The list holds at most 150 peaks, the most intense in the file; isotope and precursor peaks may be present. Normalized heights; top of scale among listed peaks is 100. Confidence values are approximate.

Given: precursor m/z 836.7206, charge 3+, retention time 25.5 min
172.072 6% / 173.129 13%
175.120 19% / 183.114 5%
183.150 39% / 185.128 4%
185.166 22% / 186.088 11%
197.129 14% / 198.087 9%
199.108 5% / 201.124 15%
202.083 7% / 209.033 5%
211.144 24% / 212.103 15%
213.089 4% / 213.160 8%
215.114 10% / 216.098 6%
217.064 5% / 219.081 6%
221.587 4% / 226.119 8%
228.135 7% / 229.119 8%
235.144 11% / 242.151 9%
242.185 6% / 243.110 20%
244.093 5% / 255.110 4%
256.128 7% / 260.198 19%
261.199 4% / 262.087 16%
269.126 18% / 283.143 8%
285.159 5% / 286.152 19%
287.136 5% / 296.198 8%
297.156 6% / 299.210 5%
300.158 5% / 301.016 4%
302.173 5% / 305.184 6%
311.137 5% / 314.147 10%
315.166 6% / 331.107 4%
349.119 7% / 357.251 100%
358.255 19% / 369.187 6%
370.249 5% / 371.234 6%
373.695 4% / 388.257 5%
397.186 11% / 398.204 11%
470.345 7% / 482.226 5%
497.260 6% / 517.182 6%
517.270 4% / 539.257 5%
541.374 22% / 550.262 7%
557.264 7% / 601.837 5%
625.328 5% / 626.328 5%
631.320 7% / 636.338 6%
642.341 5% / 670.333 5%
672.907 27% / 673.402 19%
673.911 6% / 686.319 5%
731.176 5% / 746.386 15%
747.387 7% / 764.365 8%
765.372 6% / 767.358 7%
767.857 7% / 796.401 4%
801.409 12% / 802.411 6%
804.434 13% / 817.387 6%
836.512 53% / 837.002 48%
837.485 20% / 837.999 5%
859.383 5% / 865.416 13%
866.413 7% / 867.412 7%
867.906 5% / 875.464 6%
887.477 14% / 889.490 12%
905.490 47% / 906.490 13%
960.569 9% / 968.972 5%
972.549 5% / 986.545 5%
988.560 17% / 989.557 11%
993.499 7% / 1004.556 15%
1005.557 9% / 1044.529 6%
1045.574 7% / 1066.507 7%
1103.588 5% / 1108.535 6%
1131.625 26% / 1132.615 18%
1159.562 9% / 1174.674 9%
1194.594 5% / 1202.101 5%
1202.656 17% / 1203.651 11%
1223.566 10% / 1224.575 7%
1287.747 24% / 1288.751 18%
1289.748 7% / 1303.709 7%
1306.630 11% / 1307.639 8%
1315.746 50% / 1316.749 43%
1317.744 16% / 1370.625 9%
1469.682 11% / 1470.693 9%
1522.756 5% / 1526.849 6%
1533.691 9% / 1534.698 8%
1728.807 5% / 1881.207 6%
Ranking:
1) AGGGAM(ox)NSLTVYFDDKTNM(ox)DQLK | 90%
PTMs: oxidation on M6 and oxidation on M19; Precursor error: +3.6 ppm; Intensity explained: 17%; Cleavages seen: 12 of 22; Protein's organism: Nitrospira moscoviensis; Precursor neutral mass: 2507.140 Da
Peaks accounted for:
186.088	b3
215.114	a4
243.110	b4
260.198	y2
261.199	y2 13C
286.152	a5
314.147	b5
370.249	y3-H2O
371.234	y3-NH3
388.257	y3
397.186	b6-CH4SO
497.260	y8++
764.365	y6
765.372	y6 13C
767.358	y12++
767.857	y12++ 13C
801.409	y7-CH4SO
802.411	y7-CH4SO 13C
865.416	y7
866.413	y7 13C
867.412	y7 13C2
993.499	y8
1108.535	y9
1159.562	y10-CH4SO
1223.566	y10
1224.575	y10 13C
1306.630	y11-CH4SO
1307.639	y11-CH4SO 13C
1370.625	y11
1533.691	y12
1534.698	y12 13C
Probably mixed in: VLDGPAPRPLDALPIK (2+, m/z 836.50): b2 213.160, y3 357.251, y5 541.374, b11 1131.625, b12 1202.656, b13 1315.746

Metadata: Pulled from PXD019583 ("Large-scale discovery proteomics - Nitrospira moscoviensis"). Material from Nitrospira moscoviensis was analysed. The sample: strain: M-1; genome: NZ_CP011801.1; material: cells; medium: NOB mineral salts medium with nitrite; setting: membrane bioreactor, steady state; extract: membrane protein fraction (DDM solubilised). The proteins had been digested by trypsin. Acquisition instrument: Q Exactive.